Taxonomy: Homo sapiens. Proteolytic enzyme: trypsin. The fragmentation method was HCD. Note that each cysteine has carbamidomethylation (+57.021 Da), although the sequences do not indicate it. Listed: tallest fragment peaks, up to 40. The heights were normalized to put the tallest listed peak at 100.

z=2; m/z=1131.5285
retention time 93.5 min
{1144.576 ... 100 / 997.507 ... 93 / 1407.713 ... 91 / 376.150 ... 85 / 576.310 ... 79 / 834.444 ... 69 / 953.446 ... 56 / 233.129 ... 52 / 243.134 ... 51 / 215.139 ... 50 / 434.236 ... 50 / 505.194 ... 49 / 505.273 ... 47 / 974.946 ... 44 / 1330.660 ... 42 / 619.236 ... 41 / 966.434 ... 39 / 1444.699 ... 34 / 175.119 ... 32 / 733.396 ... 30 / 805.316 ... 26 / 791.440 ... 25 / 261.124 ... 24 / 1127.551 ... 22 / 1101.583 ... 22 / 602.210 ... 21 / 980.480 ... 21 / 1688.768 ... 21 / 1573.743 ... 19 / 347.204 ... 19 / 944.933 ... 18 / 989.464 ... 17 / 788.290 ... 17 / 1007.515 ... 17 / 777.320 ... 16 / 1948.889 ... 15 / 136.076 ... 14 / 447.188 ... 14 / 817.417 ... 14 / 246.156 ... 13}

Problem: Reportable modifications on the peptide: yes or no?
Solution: Yes. On the peptide: citrullination on R13.

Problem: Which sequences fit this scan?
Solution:
* ELAPYDENWFYTR[Deamidated]AASTAR - 99%

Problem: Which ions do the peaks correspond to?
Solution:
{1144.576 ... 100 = y10 / 997.507 ... 93 = y9 / 1407.713 ... 91 = n/a / 376.150 ... 85 = int(PYD) / 576.310 ... 79 = y6 / 834.444 ... 69 = y8 / 953.446 ... 56 = n/a / 233.129 ... 52 = int(PY-CO) / 243.134 ... 51 = b2 / 215.139 ... 50 = a2 / 434.236 ... 50 = y4 / 505.194 ... 49 = int(PYDE) / 505.273 ... 47 = y5 / 974.946 ... 44 = y16++ / 1330.660 ... 42 = y11 / 619.236 ... 41 = int(PYDEN) / 966.434 ... 39 = y16-NH3++ / 1444.699 ... 34 = y12 / 175.119 ... 32 = y1 / 733.396 ... 30 = y7 / 805.316 ... 26 = int(PYDENW) / 791.440 ... 25 = n/a / 261.124 ... 24 = int(PY) / 1127.551 ... 22 = y10-NH3 / 1101.583 ... 22 = n/a / 602.210 ... 21 = n/a / 980.480 ... 21 = y9-NH3 / 1688.768 ... 21 = y14 / 1573.743 ... 19 = y13 / 347.204 ... 19 = y3 / 944.933 ... 18 = n/a / 989.464 ... 17 = n/a / 788.290 ... 17 = n/a / 1007.515 ... 17 = n/a / 777.320 ... 16 = n/a / 1948.889 ... 15 = y16 / 136.076 ... 14 = imm. Y / 447.188 ... 14 = int(APYD) / 817.417 ... 14 = y8-NH3 / 246.156 ... 13 = y2}

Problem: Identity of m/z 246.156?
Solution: m/z 246.156 corresponds to y2, i.e. the last 2 residues (AR), charge 1+.

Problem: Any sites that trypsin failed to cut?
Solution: The peptide contains none.